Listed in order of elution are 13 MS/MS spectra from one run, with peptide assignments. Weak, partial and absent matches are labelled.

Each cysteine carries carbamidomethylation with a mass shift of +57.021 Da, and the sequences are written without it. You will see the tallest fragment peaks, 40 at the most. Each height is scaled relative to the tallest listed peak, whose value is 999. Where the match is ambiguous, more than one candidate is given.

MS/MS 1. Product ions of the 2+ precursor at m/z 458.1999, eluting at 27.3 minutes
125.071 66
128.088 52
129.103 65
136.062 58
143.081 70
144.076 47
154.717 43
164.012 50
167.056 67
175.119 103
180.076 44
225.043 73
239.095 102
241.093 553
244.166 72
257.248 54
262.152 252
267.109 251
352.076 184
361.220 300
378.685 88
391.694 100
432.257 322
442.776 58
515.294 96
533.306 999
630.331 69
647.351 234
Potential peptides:
  S[Phospho]TNTAVSR (fair, 65%)
  ST[Phospho]NTAVSR (speculative, 35%)
These differ only in where the modification sits.
Source protein: Arginine and glutamate-rich protein 1 (ARGLU1, Q9NWB6) | Protein positions: 60-67
What each peak is (first sequence):
175.119,y1
262.152,y2
361.220,y3
432.257,y4
515.294,y5-H2O
533.306,y5
647.351,y6

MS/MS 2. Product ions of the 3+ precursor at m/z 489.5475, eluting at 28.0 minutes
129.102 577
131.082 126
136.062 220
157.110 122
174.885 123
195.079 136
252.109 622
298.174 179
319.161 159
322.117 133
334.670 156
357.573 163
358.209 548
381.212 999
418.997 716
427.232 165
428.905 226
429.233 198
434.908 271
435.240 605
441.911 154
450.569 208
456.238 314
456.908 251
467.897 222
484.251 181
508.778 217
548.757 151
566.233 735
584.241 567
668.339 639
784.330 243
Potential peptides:
  NHSSGTVSATS[Phospho]PNK (fair, 75%)
  NHSSGTVS[Phospho]ATSPNK (speculative, 10%)
  anything else (speculative, 15%)
These differ only in where the modification sits.
Source protein: HMG box-containing protein 1 (HBP1, O60381) | Protein positions: 420-433
What each peak is (first sequence):
129.102,y1-H2O
131.082,y2(2+)
252.109,b2
322.117,b3-NH3
358.209,y3
427.232,y4-H3PO4
566.233,b6-H2O
584.241,b6
784.330,y7

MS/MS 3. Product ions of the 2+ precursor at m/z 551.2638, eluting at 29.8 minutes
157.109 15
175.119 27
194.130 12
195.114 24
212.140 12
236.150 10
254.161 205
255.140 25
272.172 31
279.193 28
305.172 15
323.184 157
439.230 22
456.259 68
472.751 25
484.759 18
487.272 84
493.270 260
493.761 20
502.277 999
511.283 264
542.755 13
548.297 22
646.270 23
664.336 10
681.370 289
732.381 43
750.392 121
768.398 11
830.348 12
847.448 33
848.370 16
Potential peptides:
  RPS[Phospho]PQPSPR (firm, 99%)
Source protein: Serine/arginine repetitive matrix protein 2 (SRRM2, Q9UQ35) | Protein positions: 2700-2708
What each peak is:
157.109,y1-H2O
175.119,y1
236.150,b2-H2O
254.161,b2
272.172,y2
323.184,b3-H3PO4
439.230,y4-NH3
456.259,y4
502.277,prec-H3PO4(2+)
542.755,prec-NH3(2+)
548.297,b5-H3PO4
646.270,b5
664.336,y6-NH3
681.370,y6
732.381,b7-H3PO4
750.392,y7-H3PO4
847.448,y8-H3PO4
848.370,y7

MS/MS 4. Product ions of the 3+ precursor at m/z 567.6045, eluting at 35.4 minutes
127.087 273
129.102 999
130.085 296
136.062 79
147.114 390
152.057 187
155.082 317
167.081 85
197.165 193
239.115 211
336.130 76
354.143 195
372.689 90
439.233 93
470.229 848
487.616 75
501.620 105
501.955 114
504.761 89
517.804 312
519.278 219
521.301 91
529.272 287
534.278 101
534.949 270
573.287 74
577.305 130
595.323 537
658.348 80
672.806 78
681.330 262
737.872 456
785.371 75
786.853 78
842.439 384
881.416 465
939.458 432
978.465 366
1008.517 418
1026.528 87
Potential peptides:
  KIDTHPS[Phospho]PSHSSTVK (firm, 98%)
Source protein: THO complex subunit 2 (THOC2, Q8NI27) | Protein positions: 1411-1425
What each peak is:
129.102,y1-H2O
130.085,y1-NH3
147.114,y1
336.130,internal-DTH-H2O
354.143,internal-DTH
504.761,y10-H3PO4(2+)
521.301,y5
534.949,prec-H3PO4(3+)
573.287,y11-H3PO4(2+)
577.305,b5-H2O
595.323,b5
658.348,y6
672.806,y12(2+)
681.330,y13-H3PO4(2+)
737.872,y14-H3PO4(2+)
786.853,y14(2+)
842.439,y8
1008.517,y10-H3PO4

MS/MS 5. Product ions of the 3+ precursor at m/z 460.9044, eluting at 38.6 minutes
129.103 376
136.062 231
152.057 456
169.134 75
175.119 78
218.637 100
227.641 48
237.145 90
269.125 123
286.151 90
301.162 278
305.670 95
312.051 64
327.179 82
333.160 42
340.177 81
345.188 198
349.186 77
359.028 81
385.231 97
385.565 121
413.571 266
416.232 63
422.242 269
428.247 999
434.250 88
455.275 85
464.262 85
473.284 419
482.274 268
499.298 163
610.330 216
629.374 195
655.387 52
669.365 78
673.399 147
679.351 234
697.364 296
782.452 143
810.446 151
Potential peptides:
  ERPVQSLKTS[Phospho]R (fair, 65%)
  ERPVQSLKT[Phospho]SR (speculative, 30%)
These differ only in where the modification sits.
Source protein: Periphilin-1 (PPHLN1, Q8NEY8) | Protein positions: 192-202
What each peak is (first sequence):
175.119,y1
237.145,y4-H3PO4(2+)
269.125,b2-NH3
286.151,b2
305.670,b5(2+)
340.177,b6-H2O(2+)
345.188,y3-H3PO4
349.186,b6(2+)
428.247,prec-H3PO4(3+)
464.262,b4-H2O
473.284,y4-H3PO4
482.274,b4
499.298,y9-H3PO4(2+)
610.330,b5
669.365,a6
673.399,y6-H3PO4
679.351,b6-H2O
697.364,b6
782.452,a7
810.446,b7

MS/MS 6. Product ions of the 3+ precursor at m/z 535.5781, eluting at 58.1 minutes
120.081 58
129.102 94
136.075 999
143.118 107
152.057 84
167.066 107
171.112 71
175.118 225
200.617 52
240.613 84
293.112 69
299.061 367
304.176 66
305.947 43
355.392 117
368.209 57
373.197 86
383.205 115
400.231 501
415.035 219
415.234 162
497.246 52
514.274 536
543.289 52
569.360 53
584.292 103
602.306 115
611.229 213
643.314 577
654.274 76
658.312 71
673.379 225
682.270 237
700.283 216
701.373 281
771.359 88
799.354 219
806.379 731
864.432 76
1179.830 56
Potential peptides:
  RFS[Phospho]GTAVYENPQR (firm, 98%)
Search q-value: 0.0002 | Source protein: Zinc finger protein 518A (ZNF518A, Q6AHZ1) | Protein positions: 653-665
What each peak is:
120.081,imm. F
136.075,imm. Y
143.118,internal-AV-CO
171.112,internal-AV
175.118,y1
200.617,y3(2+)
293.112,internal-YE
304.176,b2
373.197,b3-H3PO4
383.205,y3-NH3
400.231,y3
497.246,y4-NH3
514.274,y4
602.306,b6-H3PO4
611.229,b5-H2O
643.314,y5
682.270,b6-H2O
700.283,b6
701.373,b7-H3PO4
771.359,a7
799.354,b7
806.379,y6
864.432,b8-H3PO4

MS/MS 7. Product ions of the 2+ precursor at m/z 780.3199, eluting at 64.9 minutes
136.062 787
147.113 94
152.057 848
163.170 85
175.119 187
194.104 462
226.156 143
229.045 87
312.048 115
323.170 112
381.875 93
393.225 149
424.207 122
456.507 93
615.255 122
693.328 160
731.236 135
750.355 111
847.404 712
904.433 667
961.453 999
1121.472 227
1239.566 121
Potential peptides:
  ASLS[Phospho]CGGPGGQDFAR (fair, 65%)
  AS[Phospho]LSCGGPGGQDFAR (speculative, 35%)
These differ only in where the modification sits.
Source protein: HMG box-containing protein 1 (HBP1, O60381) | Protein positions: 379-393
What each peak is (first sequence):
175.119,y1
393.225,y3
424.207,y8(2+)
615.255,b7-H3PO4
693.328,y6
750.355,y7
847.404,y8
904.433,y9
961.453,y10
1121.472,y11

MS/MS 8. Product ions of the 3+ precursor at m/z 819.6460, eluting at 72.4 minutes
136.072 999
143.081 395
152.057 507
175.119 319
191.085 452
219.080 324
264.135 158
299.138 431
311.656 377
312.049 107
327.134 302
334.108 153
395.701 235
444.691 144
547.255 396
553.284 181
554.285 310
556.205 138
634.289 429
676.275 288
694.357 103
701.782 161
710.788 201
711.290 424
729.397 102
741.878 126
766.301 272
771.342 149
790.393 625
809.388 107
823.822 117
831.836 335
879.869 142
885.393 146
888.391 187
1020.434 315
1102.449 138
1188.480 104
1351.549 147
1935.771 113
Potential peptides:
  SMDSYLNQS[Phospho]YGMDNHSGGGGGSR (firm, 99%)
Source protein: DBIRD complex subunit ZNF326 (ZNF326, Q5BKZ1) | Protein positions: 48-70
What each peak is:
175.119,y1
191.085,a2
219.080,b2
334.108,b3
547.255,y7
634.289,y8
676.275,y14(2+)
710.788,y15-H3PO4(2+)
771.342,y9
831.836,y17-H3PO4(2+)
885.393,y10
1188.480,y13
1351.549,y14

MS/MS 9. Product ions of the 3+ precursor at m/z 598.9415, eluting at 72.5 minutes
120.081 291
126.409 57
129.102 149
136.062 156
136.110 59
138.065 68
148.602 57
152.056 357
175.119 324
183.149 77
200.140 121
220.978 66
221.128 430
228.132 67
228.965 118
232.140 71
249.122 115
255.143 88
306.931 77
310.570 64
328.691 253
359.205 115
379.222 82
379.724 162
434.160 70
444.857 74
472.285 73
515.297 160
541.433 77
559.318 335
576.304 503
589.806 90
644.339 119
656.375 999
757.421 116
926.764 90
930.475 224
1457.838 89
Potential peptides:
  T[Phospho]PSSPLQSCTPSLSPR (speculative, 35%)
  TPSS[Phospho]PLQSCTPSLSPR (speculative, 30%)
  TPSSPLQS[Phospho]CTPSLSPR (speculative, 15%)
  TPS[Phospho]SPLQSCTPSLSPR (speculative, 10%)
These differ only in where the modification sits.
Source protein: Adrenocortical dysplasia protein homolog (ACD, Q96AP0) | Protein positions: 336-351
What each peak is (first sequence):
175.119,y1
228.132,y4-NH3(2+)
255.143,y2-NH3
328.691,y6(2+)
359.205,y3
472.285,y4
559.318,y5
656.375,y6
757.421,y7

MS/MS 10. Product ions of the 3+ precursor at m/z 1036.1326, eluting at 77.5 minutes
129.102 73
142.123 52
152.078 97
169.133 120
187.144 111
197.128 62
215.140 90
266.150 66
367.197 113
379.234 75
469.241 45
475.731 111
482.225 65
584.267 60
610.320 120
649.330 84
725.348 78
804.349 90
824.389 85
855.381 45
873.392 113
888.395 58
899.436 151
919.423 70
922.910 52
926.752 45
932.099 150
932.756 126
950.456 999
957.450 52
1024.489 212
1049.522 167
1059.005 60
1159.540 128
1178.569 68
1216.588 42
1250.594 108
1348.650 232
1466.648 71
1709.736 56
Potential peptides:
  LTPVS[Phospho]LSNS[Phospho]PIKGADCQEVPQDKDGYK (tentative, 55%)
  LT[Phospho]PVSLSNS[Phospho]PIKGADCQEVPQDKDGYK (speculative, 35%)
These differ only in where the modification sits.
Source protein: Transcriptional regulator ATRX (ATRX, P46100) | Protein positions: 590-616
What each peak is (first sequence):
129.102,y1-H2O
187.144,a2
197.128,b2-H2O
215.140,b2
367.197,y3
469.241,internal-PQDK
475.731,y8(2+)
482.225,y4
584.267,internal-PQDKD
610.320,y5
725.348,y6
855.381,y15(2+)
919.423,y16(2+)
950.456,y8
1024.489,y18(2+)
1049.522,y9
1059.005,y19-H3PO4(2+)
1159.540,y21-H3PO4(2+)
1178.569,y10
1466.648,y12
1709.736,y15

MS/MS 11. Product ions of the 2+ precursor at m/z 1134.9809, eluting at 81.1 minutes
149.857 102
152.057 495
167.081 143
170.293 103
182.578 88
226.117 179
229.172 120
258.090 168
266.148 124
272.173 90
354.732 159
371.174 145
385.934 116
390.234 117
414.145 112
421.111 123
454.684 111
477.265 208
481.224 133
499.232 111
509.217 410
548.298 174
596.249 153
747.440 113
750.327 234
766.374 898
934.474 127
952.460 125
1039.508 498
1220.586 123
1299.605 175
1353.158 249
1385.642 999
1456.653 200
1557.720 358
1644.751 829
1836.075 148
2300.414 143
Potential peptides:
  SS[Phospho]PCLSTASQMSSVSMASGSVK (fair, 70%)
  S[Phospho]SPCLSTASQMSSVSMASGSVK (speculative, 25%)
These differ only in where the modification sits.
Source protein: Calmodulin-regulated spectrin-associated protein 1 (CAMSAP1, Q5T5Y3) | Protein positions: 792-813
What each peak is (first sequence):
258.090,internal-PC
371.174,internal-PCL
390.234,y4
414.145,b4-H3PO4
477.265,y5
548.298,y6
766.374,y8
934.474,y10-H2O
952.460,y10
1039.508,y11
1385.642,y14
1456.653,y15
1557.720,y16
1644.751,y17

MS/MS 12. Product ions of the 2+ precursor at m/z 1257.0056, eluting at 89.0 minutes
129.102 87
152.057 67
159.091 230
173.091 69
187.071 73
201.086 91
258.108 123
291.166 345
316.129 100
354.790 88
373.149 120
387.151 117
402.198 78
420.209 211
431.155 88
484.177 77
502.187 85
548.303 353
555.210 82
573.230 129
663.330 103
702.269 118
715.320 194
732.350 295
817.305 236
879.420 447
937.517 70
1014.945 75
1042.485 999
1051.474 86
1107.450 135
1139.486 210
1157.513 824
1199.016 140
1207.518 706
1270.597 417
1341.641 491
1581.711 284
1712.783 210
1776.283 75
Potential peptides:
  AEGEWEDQEALDYFS[Phospho]DKESGK (firm, 99%)
Source protein: Bcl-2-associated transcription factor 1 (BCLAF1, Q9NYF8) | Protein positions: 371-391
What each peak is:
129.102,y1-H2O
159.091,imm. W
173.091,a2
187.071,internal-EG
201.086,b2
258.108,b3
291.166,y3
316.129,internal-EW
373.149,internal-GEW
387.151,b4
402.198,y4-H2O
420.209,y4
431.155,internal-WED
548.303,y5
573.230,b5
663.330,y6
702.269,b6
732.350,y7-H3PO4
817.305,b7
879.420,y8-H3PO4
1014.945,y17-H3PO4(2+)
1042.485,y9-H3PO4
1157.513,y10-H3PO4
1270.597,y11-H3PO4
1341.641,y12-H3PO4

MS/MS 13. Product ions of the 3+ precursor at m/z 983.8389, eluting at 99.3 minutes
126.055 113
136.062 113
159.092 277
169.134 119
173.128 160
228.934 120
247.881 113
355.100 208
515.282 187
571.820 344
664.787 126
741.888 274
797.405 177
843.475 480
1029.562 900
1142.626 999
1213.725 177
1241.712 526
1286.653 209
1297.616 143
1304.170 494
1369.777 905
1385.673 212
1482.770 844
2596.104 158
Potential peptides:
  LIRPEYAWIVQPVSGAVYDRPGAS[Phospho]PK (fair, 80%)
  LIRPEYAWIVQPVS[Phospho]GAVYDRPGASPK (speculative, 5%)
These differ only in where the modification sits.
Source protein: Nuclear pore complex protein Nup160 (NUP160, Q12769) | Protein positions: 1134-1159
What each peak is (first sequence):
159.092,imm. W
515.282,b8(2+)
571.820,b9(2+)
741.888,y15-H3PO4(2+)
843.475,b7
1029.562,b8
1142.626,b9
1241.712,b10
1286.653,y13-H3PO4
1297.616,y12
1369.777,b11
1482.770,y15-H3PO4

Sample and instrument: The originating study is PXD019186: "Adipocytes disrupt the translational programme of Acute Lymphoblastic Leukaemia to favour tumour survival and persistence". This one is from Homo sapiens. Sample conditions: strain: Nalm-6; material: leukaemia cells isolated from co-culture; health: acute lymphoblastic leukaemia; medium: RPMI 1640 with 10% FBS; extract: phosphopeptides (TiO2 enrichment). The proteins had been digested by trypsin. Recorded on Q Exactive.